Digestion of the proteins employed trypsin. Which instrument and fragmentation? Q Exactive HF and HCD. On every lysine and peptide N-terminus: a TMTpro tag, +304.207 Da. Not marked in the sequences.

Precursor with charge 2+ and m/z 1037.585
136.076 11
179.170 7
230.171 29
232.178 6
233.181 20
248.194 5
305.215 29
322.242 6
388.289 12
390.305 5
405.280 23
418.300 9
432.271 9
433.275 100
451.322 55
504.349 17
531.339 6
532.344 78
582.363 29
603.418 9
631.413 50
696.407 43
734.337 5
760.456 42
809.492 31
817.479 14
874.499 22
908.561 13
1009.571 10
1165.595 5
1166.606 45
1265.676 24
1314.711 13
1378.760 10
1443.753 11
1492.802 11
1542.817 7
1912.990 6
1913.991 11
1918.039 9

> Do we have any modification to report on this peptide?
Nope.

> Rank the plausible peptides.
QVVEGGYEVLNMK, high, 99%

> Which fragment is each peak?
433.28,b1
532.34,b2
451.32,y1
631.41,b3
1166.61,b8
696.41,y3
760.46,b4
809.49,y4
305.22,tag ion
582.36,y2
1265.68,b9
405.28,a1
874.50,b6
504.35,a2
817.48,b5
908.56,y5
1314.71,y9
1492.80,b11
1443.75,y10
136.08,Y immonium
1378.76,b10
603.42,a3
1542.82,y11